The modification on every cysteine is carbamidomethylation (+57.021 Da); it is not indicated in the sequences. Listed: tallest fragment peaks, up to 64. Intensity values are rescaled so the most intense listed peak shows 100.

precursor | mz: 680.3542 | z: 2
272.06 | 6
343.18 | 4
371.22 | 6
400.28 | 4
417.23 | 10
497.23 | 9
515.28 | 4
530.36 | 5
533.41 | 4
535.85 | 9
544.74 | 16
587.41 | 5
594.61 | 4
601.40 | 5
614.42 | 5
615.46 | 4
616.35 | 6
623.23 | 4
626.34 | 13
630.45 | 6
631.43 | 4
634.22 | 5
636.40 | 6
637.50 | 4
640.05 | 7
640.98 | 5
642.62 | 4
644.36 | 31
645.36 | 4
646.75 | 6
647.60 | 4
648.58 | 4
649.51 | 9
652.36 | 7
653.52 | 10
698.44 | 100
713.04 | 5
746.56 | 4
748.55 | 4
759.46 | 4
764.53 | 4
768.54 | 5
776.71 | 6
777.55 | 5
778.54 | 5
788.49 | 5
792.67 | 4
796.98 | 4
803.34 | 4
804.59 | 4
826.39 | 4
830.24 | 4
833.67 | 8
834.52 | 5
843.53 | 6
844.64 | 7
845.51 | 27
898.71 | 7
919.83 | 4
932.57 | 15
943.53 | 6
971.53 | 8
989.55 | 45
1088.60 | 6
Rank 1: N(deam)GVVGSFPALNQR (good, 95%)
PTMs: deamidation on N1
Monoisotopic mass: 1358.6943 Da
Bond coverage: 8 of 12
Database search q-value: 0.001
Interpreted peaks:
* 272.06 = b3
* 343.18 = a4
* 371.22 = b4
* 417.23 = y3
* 497.23 = b6-H2O
* 515.28 = b6
* 530.36 = y4
* 535.85 = y10-H2O²⁺
* 544.74 = y10²⁺
* 601.40 = y5
* 644.36 = b7-H2O
* 698.44 = y6
* 759.46 = b8
* 845.51 = y7
* 932.57 = y8
* 943.53 = b10
* 971.53 = y9-H2O
* 989.55 = y9
* 1088.60 = y10

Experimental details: The protease here was trypsin. The fragment scans are low resolution (about ±0.5 m/z).